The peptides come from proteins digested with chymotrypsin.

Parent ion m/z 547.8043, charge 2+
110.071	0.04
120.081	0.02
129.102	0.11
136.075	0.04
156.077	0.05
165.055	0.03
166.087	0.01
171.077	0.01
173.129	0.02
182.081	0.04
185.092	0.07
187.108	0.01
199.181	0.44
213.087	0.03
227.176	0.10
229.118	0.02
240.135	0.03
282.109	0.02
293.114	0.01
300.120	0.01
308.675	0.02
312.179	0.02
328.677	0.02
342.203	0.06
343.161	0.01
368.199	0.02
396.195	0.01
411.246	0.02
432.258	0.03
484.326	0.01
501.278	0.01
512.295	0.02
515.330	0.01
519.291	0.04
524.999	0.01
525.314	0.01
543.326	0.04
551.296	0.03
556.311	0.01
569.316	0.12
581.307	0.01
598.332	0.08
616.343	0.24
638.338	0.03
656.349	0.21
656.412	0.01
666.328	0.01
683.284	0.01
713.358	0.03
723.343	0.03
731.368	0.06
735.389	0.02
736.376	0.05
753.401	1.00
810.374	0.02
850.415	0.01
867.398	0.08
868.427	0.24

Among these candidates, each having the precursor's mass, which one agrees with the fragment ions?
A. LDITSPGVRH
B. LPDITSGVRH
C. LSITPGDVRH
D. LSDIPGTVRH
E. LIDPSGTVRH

Answer: E (LIDPSGTVRH).

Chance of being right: 0.99
Ions assigned: 110.071 is imm H; 156.077 is y1; 185.092 is internal-PS; 199.181 is a2; 213.087 is internal-DP; 227.176 is b2; 229.118 is internal-ID; 282.109 is internal-DPS-H2O; 300.120 is internal-DPS; 312.179 is y2; 328.677 is y6 2+; 342.203 is b3; 343.161 is internal-PSGT; 368.199 is y7-H2O 2+; 411.246 is y3; 512.295 is y4; 569.316 is y5; 598.332 is internal-PSGTVR; 638.338 is y6-H2O; 656.349 is y6; 735.389 is y7-H2O; 736.376 is y7-NH3; 753.401 is y7; 850.415 is y8-H2O; 868.427 is y8